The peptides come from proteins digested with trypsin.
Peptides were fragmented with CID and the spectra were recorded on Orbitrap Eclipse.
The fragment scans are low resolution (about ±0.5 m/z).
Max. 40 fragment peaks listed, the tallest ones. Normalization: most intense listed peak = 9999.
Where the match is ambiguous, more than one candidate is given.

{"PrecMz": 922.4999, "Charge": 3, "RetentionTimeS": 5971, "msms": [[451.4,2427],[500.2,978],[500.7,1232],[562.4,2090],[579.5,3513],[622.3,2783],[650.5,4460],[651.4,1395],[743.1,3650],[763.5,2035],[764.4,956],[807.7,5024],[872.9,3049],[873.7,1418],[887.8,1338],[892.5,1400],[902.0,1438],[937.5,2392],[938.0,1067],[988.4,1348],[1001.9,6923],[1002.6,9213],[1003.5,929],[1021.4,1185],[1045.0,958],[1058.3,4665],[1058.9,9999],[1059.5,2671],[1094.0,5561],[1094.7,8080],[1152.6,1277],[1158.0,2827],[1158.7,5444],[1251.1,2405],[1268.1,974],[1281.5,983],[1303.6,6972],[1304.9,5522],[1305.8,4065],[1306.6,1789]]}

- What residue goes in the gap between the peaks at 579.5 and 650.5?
  A residue mass of 71.0, that of alanine (A), matches the observed gap of 71.0.

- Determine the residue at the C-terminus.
  K, lysine.

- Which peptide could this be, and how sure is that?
  1) (tmtpro)-FK(tmtpro)DEDLQEMEELAQK(tmtpro) (high, 99%)

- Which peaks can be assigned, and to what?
  y(1) 451.4, b(3)++ 500.7, y(2)-NH3 562.4, y(2) 579.5, b(5)++ 622.3, y(3) 650.5, y(3) 13C 651.4, b(7)++ 743.1, y(4) 763.5, y(4) 13C 764.4, b(8)++ 807.7, b(9)++ 872.9, y(5) 892.5, b(10)++ 937.5, b(11)++ 1001.9, y(6) 1021.4, b(12)++ 1058.9, b(13)++ 1094.0, y(7) 1152.6, y(14)++ or b(14)++ 1158.0, y(8) 1281.5

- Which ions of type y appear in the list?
  y1, y2, y3, y4, y5, y6, y7 and y8.

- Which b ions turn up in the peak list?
  b3, b5, b7, b8, b9, b10, b11, b12 and b13.